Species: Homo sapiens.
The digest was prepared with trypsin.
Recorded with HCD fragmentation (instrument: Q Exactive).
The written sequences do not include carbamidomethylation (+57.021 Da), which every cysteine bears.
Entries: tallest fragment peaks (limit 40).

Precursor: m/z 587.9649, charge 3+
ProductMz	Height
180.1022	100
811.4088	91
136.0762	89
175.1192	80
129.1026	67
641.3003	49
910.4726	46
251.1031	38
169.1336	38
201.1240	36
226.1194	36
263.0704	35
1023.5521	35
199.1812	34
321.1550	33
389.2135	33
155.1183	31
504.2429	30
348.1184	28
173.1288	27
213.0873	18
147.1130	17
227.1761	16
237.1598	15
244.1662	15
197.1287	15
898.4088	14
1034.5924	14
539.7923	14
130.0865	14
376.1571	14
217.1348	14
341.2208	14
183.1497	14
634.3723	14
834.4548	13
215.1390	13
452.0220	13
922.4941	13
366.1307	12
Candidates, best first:
#1 IM[Oxidation]DYSLLVGIHDVDR, very strong, 99%
PTMs: oxidation on M2 | Molecular formula: C77H124N20O25S | Explained intensity: 60% | Bonds covered: 8 of 14 | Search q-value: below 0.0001 | Protein match: Phosphatidylinositol 5-phosphate 4-kinase type-2 beta (PIP4K2B, P78356) | Organism: Homo sapiens | Order taken from the database: I1-D3, Y4-L6, G9-I10, V13-D14
Peak assignments: imm. Y (136.0762) | int. SL-CO (173.1288) | y1+ (175.1192) | b2-CH4SO+ (197.1287) | int. LL-CO (199.1812) | int. SL (201.1240) | int. LL (227.1761) | int. YS (251.1031) | int. M[Oxidation]D (263.0704) | y5++ (321.1550) | int. DYS-H2O (348.1184) | int. DYS (366.1307) | b3+ (376.1571) | y3+ (389.2135) | y4+ (504.2429) | y5+ (641.3003) | y7+ (811.4088) | y8+ (910.4726) | y9+ (1023.5521)